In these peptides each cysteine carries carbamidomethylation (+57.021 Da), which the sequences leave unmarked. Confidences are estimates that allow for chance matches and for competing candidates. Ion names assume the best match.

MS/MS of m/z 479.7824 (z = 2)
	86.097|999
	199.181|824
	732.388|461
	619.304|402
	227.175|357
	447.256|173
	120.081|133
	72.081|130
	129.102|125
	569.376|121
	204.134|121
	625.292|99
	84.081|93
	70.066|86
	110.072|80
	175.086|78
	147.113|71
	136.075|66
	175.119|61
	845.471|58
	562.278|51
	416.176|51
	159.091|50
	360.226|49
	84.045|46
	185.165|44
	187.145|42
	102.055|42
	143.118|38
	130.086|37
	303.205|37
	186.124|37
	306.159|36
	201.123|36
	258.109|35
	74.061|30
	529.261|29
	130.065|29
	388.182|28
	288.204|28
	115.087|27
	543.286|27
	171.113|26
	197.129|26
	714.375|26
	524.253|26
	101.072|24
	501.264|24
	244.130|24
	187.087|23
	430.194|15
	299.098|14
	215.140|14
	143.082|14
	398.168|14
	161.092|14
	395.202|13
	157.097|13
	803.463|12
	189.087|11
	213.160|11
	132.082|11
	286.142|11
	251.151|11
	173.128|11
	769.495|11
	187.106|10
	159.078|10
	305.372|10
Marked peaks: y1 +K at 147.113, y2 +G at 204.134, y3 +V at 303.205, y4 +G at 360.226, y5 +S at 447.256, y6 +D at 562.278, y7 +G at 619.304, y8 +I at 732.388, y9 +L at 845.471, b2 +LL at 227.175, y1-H2O at 129.102, y1-NH3 at 130.086, y2-H2O at 186.124, y2-NH3 at 187.106, y8-H2O at 714.375, a2 at 199.181, int IG-CO at 143.118, int GV at 157.097, int IG at 171.113, int SGV at 244.130, immonium V at 72.081, immonium K-NH3 at 84.081, immonium L/I at 86.097
Leading candidate: LLIGDSGVGK
Confidence: likely
Competing matches: IILGDSGVGK (unlikely)
The sequence fits with Ile and with Leu.

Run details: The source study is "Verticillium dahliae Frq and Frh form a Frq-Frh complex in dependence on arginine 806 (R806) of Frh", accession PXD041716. Organism: Verticillium dahliae JR2. Sample details: strain: JR2; material: mycelium; medium: simulated xylem medium; time: 2 days; extract: GFP pull-down eluate. Digestion was done with trypsin. The mass spectrometer used for acquisition was Q Exactive HF. The software merged each recognised isotope cluster into one peak at charge 1.